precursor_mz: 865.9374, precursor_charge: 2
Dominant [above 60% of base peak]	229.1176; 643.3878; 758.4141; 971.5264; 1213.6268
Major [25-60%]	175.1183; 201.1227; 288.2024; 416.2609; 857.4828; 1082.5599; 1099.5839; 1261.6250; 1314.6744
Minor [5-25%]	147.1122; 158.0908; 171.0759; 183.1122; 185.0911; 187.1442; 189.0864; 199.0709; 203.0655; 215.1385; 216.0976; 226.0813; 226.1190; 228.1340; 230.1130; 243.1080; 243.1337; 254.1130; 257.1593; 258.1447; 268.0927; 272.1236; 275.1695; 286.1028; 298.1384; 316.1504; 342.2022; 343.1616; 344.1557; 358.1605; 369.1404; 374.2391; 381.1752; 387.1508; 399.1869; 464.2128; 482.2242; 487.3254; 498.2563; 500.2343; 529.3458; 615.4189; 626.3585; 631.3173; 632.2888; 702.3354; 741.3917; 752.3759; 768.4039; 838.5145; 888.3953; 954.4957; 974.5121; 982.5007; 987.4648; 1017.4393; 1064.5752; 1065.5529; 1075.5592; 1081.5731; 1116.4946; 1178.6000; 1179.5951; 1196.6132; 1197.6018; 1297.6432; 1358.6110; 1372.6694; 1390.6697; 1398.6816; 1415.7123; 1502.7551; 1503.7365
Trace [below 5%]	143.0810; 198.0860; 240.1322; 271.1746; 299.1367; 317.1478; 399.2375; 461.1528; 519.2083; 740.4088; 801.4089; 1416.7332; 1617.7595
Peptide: IDSTTNQNVDNLQIR, 0.99
Modified residues: none
Elemental formula: C70H119N23O28
Monoisotopic mass: 1729.8595 Da
Bonds covered: 13 of 14
Measured neutral mass: 1729.860 Da
Order not fixed by the main ion series: I1-D2
Fragment annotation: y(1) (175.1183), y(2) (288.2024), y(3) (416.2609), y(4) (529.3458), y(5) (643.3878), y(6) (758.4141), y(7) (857.4828), y(8) (971.5264), y(9) (1099.5839), y(10) (1213.6268), y(11) (1314.6744), y(12) (1415.7123), y(13) (1502.7551), b(2) (229.1176), b(3) (316.1504), b(6) (632.2888), y(1)-NH3 (158.0908), y(2)-NH3 (271.1746), y(3)-NH3 (399.2375), y(5)-NH3 (626.3585), y(6)-H2O (740.4088), y(6)-NH3 (741.3917), y(8)-NH3 (954.4957), y(9)-H2O (1081.5731), y(9)-NH3 (1082.5599), y(11)-NH3 (1297.6432), b(3)-H2O (298.1384), b(4)-H2O (399.1869), b(5)-H2O (500.2343), a(2) (201.1227), internal ST-H2O (171.0759), internal ST (189.0864), internal TN-H2O (198.0860), internal DS (203.0655), internal TN (216.0976), internal NL (228.1340), internal NQ (243.1080), internal TTN-H2O (299.1367), internal TTN (317.1478), internal DNL (343.1616), internal TNQ (344.1557)

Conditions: Sample conditions: organism: Meandrina meandrites; material: coral nubbin (tissue with skeleton). The protein sample was treated with trypsin for digestion. The peptides were measured on Orbitrap Fusion Lumos.